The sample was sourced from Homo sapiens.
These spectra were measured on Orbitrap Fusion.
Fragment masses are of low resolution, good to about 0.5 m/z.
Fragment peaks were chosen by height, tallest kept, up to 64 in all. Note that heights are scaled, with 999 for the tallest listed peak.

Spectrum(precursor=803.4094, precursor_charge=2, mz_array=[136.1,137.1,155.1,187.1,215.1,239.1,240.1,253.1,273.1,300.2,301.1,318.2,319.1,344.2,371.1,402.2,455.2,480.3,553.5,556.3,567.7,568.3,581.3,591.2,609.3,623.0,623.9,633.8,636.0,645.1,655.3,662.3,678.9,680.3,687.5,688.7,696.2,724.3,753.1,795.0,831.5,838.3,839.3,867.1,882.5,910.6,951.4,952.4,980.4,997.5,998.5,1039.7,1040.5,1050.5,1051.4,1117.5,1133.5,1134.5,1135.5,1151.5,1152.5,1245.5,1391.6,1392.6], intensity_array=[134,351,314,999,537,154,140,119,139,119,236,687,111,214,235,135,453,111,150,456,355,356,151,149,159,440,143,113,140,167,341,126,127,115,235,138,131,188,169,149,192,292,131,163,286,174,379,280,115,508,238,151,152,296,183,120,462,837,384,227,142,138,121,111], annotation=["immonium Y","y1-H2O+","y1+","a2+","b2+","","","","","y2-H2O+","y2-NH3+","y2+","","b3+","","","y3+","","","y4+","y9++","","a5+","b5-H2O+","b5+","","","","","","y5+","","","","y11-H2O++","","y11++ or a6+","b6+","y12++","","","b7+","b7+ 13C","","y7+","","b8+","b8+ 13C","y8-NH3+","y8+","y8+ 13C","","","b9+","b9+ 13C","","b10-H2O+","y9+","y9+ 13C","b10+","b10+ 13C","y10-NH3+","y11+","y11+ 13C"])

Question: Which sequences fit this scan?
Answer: TLEQHDNIVTHYK[Label:13C(6)15N(2)]
Posterior probability: 99%
Other candidates: none

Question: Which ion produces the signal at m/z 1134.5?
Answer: The ion at m/z 1134.5 is y9+, corresponding to the last 9 residues (HDNIVTHYK), charge 1+.

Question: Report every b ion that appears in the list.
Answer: b2, b3, b5, b6, b7, b8, b9 and b10.

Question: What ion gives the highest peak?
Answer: m/z 187.1 corresponds to a2+, i.e. the first 2 residues (TL), charge 1+, minus CO.

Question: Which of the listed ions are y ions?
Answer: y1, y2, y3, y4, y5, y7, y8, y9, y11 and y12.